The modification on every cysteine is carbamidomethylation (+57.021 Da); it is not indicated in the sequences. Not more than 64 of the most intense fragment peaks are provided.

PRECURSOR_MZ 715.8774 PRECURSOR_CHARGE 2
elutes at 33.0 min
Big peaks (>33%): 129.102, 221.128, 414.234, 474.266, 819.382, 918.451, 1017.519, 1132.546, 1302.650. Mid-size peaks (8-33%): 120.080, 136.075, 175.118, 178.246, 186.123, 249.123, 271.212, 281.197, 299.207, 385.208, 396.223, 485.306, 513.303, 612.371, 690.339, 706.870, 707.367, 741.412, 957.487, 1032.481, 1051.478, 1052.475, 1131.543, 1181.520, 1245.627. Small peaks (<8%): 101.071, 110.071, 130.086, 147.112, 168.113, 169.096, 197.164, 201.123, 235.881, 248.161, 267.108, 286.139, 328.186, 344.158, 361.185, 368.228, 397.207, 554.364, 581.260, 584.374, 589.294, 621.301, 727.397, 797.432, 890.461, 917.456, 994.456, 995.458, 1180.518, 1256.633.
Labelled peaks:
175.118,y1
361.185,y3
474.266,y4
589.294,y5
690.339,y6
819.382,y7
918.451,y8
1017.519,y9
1132.546,y10
1245.627,y11
1302.650,y12
186.123,b2
299.207,b3
414.234,b4
513.303,b5
612.371,b6
741.412,b7
957.487,b9
1256.633,b12
344.158,y3-NH3
168.113,b2-H2O
169.096,b2-NH3
281.197,b3-H2O
396.223,b4-H2O
397.207,b4-NH3
271.212,a3
485.306,a5
584.374,a6
706.870,precursor-H2O^2
707.367,precursor-NH3^2
286.139,int GID
328.186,int IDV
385.208,int GIDV
Sequences that fit:
1. KGIDVVETDLGER (99%)
Modifications: none | Chemical formula: C60H103N17O23 | Monoisotopic mass: 1429.7413 Da | Precursor mass error: -0.7 ppm | Intensity explained: 70% | Neutral mass: 1429.740 Da | Residues whose order the peaks leave open: G11-E12

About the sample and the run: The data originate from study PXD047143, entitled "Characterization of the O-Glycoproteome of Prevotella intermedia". The biological material was derived from Prevotella intermedia ATCC 25611 = DSM 20706. Sample conditions: strain: ATCC 25611. Peptides were produced with trypsin as the protease. The instrument used was Orbitrap Fusion Lumos.